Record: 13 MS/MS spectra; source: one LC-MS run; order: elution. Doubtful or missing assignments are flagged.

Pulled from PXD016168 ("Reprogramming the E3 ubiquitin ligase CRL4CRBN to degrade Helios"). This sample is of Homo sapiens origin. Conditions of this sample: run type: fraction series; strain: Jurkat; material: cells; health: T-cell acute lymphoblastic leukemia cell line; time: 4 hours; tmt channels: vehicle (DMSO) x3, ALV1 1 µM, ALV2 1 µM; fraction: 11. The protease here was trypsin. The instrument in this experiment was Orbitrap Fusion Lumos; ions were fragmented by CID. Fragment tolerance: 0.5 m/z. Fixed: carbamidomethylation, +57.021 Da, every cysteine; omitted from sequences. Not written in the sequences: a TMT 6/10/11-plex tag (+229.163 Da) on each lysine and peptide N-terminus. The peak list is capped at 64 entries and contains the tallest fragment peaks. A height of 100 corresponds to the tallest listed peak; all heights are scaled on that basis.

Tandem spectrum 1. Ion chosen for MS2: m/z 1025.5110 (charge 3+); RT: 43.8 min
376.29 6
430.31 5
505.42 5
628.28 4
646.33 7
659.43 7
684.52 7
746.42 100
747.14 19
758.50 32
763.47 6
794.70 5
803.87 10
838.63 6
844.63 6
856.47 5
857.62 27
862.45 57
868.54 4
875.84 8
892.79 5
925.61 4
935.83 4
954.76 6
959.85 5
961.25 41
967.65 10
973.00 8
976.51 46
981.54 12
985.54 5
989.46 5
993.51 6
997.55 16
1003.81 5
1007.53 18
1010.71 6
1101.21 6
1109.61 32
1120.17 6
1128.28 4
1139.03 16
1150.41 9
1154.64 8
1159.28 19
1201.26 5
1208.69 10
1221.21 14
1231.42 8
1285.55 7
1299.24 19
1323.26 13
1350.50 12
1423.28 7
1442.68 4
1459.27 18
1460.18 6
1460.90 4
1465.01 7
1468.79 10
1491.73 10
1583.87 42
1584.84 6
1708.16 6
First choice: TVTQVVPAEGQEN[Deamidated]GQREEEEEEK
Match confidence: 98%
Fragment annotation:
mz,ion
376.29,y1
505.42,y2
763.47,y4
1491.73,y10
803.87,y11++
868.54,y12++
961.25,y14++
1109.61,y17++
1159.28,y18++
1208.69,y19++
1323.26,y21++
430.31,b2
659.43,b4
758.50,b5
857.62,b6
1154.64,b9
1468.79,b12
1583.87,b13
1221.21,b20++
1285.55,b21++
1350.50,b22++
997.55,a8
746.42,y10++ or y4-NH3
1584.84,b13 isotope

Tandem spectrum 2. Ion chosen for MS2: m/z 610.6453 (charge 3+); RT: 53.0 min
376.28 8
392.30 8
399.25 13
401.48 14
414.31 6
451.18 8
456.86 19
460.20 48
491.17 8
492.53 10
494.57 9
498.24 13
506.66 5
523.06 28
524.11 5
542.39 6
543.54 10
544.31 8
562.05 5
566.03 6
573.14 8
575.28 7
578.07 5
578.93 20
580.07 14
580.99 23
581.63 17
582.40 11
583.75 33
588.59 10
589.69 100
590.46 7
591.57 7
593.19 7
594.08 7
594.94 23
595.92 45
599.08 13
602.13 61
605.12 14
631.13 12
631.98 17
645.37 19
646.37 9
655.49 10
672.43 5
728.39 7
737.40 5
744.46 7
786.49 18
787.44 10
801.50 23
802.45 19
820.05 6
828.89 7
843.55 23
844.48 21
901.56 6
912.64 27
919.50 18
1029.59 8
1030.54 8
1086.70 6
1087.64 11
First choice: LAQEN[Deamidated]GWGVM[Oxidation]VSHR
Match confidence: 95%
Fragment annotation:
mz,ion
399.25,y3
498.24,y4
645.37,y5
801.50,y7
401.48,y7++
494.57,y8++
523.06,y9++
414.31,b2
542.39,b3
786.49,b5
843.55,b6
1029.59,b7
1086.70,b8
392.30,y7-H2O++
646.37,y5 isotope
787.44,b5 isotope

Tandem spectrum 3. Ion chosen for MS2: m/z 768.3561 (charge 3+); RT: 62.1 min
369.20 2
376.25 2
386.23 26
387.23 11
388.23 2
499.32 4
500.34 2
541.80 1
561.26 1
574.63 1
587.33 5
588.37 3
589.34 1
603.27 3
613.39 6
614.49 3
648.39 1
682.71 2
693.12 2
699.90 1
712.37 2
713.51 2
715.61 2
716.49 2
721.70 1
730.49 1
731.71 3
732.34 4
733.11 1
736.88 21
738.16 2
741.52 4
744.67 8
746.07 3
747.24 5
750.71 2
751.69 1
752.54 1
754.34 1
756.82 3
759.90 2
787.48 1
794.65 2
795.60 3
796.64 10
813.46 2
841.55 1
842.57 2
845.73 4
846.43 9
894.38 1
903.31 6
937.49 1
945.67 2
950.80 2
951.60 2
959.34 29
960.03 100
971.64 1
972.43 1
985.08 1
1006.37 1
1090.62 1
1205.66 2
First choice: PEMPEDM[Oxidation]EQEEVNIPNR with an M+1 precursor
Match confidence: 80%
Next best: PEM[Oxidation]PEDMEQEEVNIPNR with an M+1 precursor, 10%; PEMPEDM[Oxidation]EQ[Deamidated]EEVNIPNR, 5%; PEMPEDM[Oxidation]EQEEVN[Deamidated]IPNR, 5%
Fragment annotation (top candidate):
mz,ion
386.23,y3
499.32,y4
613.39,y5
712.37,y6
587.33,b3
959.34,b14++
500.34,y4 isotope

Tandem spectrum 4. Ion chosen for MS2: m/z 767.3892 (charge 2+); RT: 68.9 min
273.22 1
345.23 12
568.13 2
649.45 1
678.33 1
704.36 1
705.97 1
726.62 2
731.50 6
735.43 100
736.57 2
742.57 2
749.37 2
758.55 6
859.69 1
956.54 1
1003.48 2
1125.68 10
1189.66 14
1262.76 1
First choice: N[Deamidated]WM[Oxidation]NSLGVNPR
Match confidence: 99%
Fragment annotation:
mz,ion
1189.66,y10
345.23,b1
678.33,b3
1262.76,b9
758.55,precursor-H2O++

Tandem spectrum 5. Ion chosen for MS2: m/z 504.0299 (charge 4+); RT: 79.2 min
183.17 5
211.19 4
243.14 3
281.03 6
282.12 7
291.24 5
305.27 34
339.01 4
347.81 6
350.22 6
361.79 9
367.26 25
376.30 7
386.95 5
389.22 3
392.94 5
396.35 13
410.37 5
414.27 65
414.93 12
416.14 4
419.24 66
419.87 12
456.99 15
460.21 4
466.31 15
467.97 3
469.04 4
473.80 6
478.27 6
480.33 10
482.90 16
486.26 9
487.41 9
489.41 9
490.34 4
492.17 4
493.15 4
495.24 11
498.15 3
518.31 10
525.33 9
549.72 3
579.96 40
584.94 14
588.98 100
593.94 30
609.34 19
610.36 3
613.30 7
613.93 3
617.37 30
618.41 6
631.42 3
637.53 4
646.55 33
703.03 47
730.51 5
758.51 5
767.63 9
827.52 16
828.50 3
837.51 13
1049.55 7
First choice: HLEIN[Deamidated]PDHPIVETLR
Match confidence: 99%
Fragment annotation:
mz,ion
389.22,y3
518.31,y4
617.37,y5
730.51,y6
827.52,y7
414.27,y7++
482.90,y8++
588.98,y10++
646.55,y11++
703.03,y12++
767.63,y13++
367.26,b1
480.33,b2
609.34,b3
305.27,b3++
361.79,b4++
837.51,b5
419.24,b5++
467.97,b6++
1049.55,b7
525.33,b7++
593.94,b8++
396.35,b8+++
466.31,b10+++
473.80,y8-H2O++
579.96,y10-H2O++
584.94,b8-H2O++
610.36,b3 isotope
618.41,y5 isotope
828.50,y7 isotope

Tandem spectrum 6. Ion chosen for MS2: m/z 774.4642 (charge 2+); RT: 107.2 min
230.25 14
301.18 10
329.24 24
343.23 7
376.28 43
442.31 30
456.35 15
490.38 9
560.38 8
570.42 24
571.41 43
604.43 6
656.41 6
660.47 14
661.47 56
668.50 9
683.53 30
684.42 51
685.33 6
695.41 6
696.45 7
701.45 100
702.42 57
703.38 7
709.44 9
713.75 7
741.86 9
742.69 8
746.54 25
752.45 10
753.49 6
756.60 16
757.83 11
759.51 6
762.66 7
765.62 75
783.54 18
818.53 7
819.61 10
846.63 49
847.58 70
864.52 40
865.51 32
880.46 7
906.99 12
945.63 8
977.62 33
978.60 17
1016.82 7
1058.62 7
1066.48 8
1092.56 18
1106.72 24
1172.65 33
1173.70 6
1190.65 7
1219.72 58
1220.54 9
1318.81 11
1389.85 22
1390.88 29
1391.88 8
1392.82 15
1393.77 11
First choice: VLQ[Deamidated]LYPNNK
Match confidence: 90%
Fragment annotation:
mz,ion
376.28,y1
490.38,y2
604.43,y3
701.45,y4
864.52,y5
977.62,y6
1106.72,y7
1219.72,y8
329.24,b1
442.31,b2
571.41,b3
684.42,b4
847.58,b5
1058.62,b7
1172.65,b8
301.18,a1
656.41,a4
765.62,precursor-H2O++
685.33,b4 isotope
702.42,y4 isotope
978.60,y6 isotope
1173.70,b8 isotope
1220.54,y8 isotope

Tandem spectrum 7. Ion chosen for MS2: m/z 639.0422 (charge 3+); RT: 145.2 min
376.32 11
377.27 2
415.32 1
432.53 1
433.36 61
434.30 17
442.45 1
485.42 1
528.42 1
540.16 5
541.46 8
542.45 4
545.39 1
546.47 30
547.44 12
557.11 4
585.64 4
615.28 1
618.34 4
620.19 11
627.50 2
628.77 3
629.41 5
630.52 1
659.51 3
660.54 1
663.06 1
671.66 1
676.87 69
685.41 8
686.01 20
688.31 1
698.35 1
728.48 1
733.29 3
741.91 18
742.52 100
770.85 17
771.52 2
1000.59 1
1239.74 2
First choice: LVVPAS[Formyl]QCGSLIGK
Match confidence: 35%
Fragment annotation:
mz,ion
376.32,y1
433.36,y2
546.47,y3
659.51,y4
541.46,b3
557.11,b8++
585.64,b9++
628.77,b10++
685.41,b11++
741.91,b12++
770.85,b13++
620.19,b10-H2O++
676.87,b11-H2O++ or b11-NH3++
377.27,y1 isotope
434.30,y2 isotope
547.44,y3 isotope
660.54,y4 isotope

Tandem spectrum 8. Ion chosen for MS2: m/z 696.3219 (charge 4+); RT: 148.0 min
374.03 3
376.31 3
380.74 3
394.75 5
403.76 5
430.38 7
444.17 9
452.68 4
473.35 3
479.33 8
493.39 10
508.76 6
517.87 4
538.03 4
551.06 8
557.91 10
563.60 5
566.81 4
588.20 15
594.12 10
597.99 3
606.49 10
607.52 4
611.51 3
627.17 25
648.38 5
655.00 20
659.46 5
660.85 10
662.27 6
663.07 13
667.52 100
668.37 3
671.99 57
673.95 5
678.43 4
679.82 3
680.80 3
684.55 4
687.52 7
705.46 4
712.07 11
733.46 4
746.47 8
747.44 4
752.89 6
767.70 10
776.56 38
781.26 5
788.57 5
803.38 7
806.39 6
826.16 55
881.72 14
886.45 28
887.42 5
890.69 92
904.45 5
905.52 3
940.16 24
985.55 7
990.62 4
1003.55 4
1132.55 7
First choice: YS[Phospho]WGTVEVENPHHCDFLNLR
Match confidence: 95%
Fragment annotation:
mz,ion
662.27,y5
606.49,y9++
655.00,y10++
712.07,y11++
776.56,y12++
826.16,y13++
551.06,y13+++
890.69,y14++
594.12,y14+++
940.16,y15++
627.17,y15+++
990.62,y16++
660.85,y16+++
746.47,b3
803.38,b4
904.45,b5
1132.55,b7
648.38,b3-H3PO4
705.46,b4-H3PO4
886.45,b5-H2O
767.70,y12-H2O++ or y12-NH3++
671.99,precursor-H3PO4++++
747.44,b3 isotope
887.42,b5-H2O isotope

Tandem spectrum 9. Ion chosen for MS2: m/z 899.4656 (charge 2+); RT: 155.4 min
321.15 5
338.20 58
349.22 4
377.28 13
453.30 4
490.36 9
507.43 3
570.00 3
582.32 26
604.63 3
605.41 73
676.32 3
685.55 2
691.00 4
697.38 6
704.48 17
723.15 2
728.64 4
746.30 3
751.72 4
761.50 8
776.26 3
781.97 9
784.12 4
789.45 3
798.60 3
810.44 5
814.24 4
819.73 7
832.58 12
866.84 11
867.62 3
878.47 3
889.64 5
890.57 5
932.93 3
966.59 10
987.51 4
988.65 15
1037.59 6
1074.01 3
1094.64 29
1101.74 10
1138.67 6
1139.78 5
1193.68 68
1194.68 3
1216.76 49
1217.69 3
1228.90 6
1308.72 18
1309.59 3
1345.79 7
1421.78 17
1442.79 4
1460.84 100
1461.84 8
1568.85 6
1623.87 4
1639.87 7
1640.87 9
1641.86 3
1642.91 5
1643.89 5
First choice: FIDVGAGVIDEDYR
Match confidence: 99%
Fragment annotation:
mz,ion
338.20,y2
453.30,y3
582.32,y4
697.38,y5
810.44,y6
966.59,y8
1037.59,y9
1094.64,y10
1193.68,y11
1308.72,y12
1421.78,y13
377.28,b1
490.36,b2
605.41,b3
704.48,b4
761.50,b5
832.58,b6
889.64,b7
988.65,b8
1101.74,b9
1216.76,b10
1345.79,b11
1460.84,b12
1623.87,b13
321.15,y2-NH3
1442.79,b12-H2O
1194.68,y11 isotope
1217.69,b10 isotope
1309.59,y12 isotope
1461.84,b12 isotope

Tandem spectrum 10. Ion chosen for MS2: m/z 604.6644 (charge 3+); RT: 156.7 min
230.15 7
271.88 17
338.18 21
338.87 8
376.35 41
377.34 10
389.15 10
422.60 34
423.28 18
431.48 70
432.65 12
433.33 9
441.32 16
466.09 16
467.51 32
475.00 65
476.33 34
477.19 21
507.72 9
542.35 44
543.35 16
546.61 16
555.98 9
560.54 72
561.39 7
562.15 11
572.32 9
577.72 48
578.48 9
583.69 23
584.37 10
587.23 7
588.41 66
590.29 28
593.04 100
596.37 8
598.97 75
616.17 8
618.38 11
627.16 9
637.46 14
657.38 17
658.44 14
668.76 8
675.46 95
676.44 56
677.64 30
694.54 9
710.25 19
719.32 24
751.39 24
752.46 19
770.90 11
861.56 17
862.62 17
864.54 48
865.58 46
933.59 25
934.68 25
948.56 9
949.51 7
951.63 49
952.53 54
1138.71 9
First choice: unidentified

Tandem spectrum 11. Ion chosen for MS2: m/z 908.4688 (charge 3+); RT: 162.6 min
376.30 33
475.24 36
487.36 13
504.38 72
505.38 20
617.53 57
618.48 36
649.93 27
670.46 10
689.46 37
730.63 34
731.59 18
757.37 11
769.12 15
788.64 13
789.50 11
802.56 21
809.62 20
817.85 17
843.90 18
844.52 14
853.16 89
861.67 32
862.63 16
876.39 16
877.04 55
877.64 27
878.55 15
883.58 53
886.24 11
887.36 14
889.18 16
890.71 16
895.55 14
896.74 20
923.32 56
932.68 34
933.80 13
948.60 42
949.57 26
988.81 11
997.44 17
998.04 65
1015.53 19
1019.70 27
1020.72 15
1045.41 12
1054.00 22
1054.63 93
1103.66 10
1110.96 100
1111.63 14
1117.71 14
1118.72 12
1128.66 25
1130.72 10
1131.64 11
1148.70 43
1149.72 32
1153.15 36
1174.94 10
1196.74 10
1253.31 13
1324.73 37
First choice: QGEYGLASICN[Ammonia-loss]GGGGASAMLIQK
Match confidence: 70%
Fragment annotation:
mz,ion
376.30,y1
504.38,y2
617.53,y3
730.63,y4
861.67,y5
932.68,y6
1019.70,y7
788.64,y14++
877.64,b6
948.60,b7
1148.70,b9
853.16,b16++
896.74,b17++
997.44,b19++
1054.00,b20++
1110.96,b21++
487.36,y2-NH3
689.46,b4-H2O
1131.64,b9-NH3
1130.72,b9-H2O or y9-NH3
1174.94,b22++ or y22-H2O++
505.38,y2 isotope
731.59,y4 isotope
862.63,y5 isotope
878.55,b6 isotope
933.80,y6 isotope
949.57,b7 isotope
1020.72,y7 isotope
1149.72,b9 isotope

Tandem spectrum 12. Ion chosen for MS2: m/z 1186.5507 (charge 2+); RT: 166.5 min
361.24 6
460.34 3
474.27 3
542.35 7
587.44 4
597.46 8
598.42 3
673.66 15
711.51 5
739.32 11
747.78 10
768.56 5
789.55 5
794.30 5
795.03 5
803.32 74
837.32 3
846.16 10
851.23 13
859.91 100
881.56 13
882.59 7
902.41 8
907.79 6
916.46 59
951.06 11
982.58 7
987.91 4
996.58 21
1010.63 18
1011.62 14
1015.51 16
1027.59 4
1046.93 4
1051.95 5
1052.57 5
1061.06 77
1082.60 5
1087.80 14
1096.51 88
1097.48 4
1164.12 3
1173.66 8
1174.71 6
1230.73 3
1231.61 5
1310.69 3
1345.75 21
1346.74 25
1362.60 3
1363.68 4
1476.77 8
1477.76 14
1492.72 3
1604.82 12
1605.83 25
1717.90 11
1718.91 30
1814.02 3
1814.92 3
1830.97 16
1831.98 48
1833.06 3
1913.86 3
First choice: MVHNGIEYGDMQLICEAY
Match confidence: 99%
Fragment annotation:
mz,ion
542.35,y4
1027.59,y8
1362.60,y11
361.24,b1
460.34,b2
597.46,b3
711.51,b4
881.56,b6
1010.63,b7
1173.66,b8
1230.73,b9
1345.75,b10
673.66,b10++
1476.77,b11
803.32,b12++
1717.90,b13
859.91,b13++
1830.97,b14
916.46,b14++
1096.51,b17++
1814.02,b14-NH3
982.58,a7
1604.82,b12 or y13
598.42,b3 isotope
882.59,b6 isotope
1011.62,b7 isotope
1174.71,b8 isotope
1814.92,b14-NH3 isotope

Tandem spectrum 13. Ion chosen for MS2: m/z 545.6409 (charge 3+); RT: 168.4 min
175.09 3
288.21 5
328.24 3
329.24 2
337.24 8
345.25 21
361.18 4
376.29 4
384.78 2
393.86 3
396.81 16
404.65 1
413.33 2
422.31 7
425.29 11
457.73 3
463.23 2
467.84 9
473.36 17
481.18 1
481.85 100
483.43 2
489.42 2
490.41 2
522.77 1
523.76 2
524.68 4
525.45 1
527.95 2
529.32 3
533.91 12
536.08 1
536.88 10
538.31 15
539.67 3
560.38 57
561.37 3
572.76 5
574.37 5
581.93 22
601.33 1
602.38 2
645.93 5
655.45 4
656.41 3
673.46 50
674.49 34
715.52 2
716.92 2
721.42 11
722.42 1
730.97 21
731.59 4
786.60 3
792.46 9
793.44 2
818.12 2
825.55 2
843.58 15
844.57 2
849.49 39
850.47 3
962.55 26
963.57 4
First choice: T[Formyl]TNFAGILSQGLR
Match confidence: 45%
Next best: TT[Formyl]NFAGILSQGLR, 45%
The fragments leave the site open.
Fragment annotation (top candidate):
mz,ion
175.09,y1
288.21,y2
345.25,y3
473.36,y4
560.38,y5
673.46,y6
337.24,y6++
786.60,y7
393.86,y7++
843.58,y8
422.31,y8++
457.73,y9++
574.37,b3
721.42,b4
792.46,b5
396.81,b5++
849.49,b6
425.29,b6++
962.55,b7
481.85,b7++
538.31,b8++
581.93,b9++
645.93,b10++
730.97,b12++
655.45,y6-H2O
825.55,y8-H2O
529.32,b8-H2O++
561.37,y5 isotope
722.42,b4 isotope
793.44,b5 isotope
844.57,y8 isotope
850.47,b6 isotope
963.57,b7 isotope